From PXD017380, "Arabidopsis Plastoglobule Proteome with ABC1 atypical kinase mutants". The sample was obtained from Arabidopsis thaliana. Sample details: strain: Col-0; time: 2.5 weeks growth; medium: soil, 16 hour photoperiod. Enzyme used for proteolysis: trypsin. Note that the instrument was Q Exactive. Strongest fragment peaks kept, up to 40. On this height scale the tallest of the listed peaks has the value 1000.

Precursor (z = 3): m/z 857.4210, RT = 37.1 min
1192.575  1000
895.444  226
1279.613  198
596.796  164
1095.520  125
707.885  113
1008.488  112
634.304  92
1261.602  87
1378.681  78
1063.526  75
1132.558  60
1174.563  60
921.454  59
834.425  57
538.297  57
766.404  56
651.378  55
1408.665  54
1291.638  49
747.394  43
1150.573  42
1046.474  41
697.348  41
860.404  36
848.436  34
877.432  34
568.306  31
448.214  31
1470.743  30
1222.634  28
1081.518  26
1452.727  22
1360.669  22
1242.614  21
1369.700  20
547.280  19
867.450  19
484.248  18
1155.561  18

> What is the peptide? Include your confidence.
PTPEILDEPASEVPSSSSISVDADK
Estimated confidence: 99%

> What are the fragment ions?
448.214 [y4], 547.280 [y5 +V], 634.304 [y6 +S], 747.394 [y7 +I], 834.425 [y8 +S], 921.454 [y9 +S], 1008.488 [y10 +S], 1095.520 [y11 +S], 1192.575 [y12 +P], 596.796 [y12++], 1291.638 [y13 +V], 538.297 [b5], 651.378 [b6 +L], 766.404 [b7 +D], 895.444 [b8 +E], 1063.526 [b10 +PA], 1150.573 [b11 +S], 1279.613 [b12 +E], 1378.681 [b13 +V], 1174.563 [y12-H2O], 877.432 [b8-H2O], 1132.558 [b11-H2O], 1261.602 [b12-H2O], 1360.669 [b13-H2O], 867.450 [a8], 697.348 [int. PEILDE]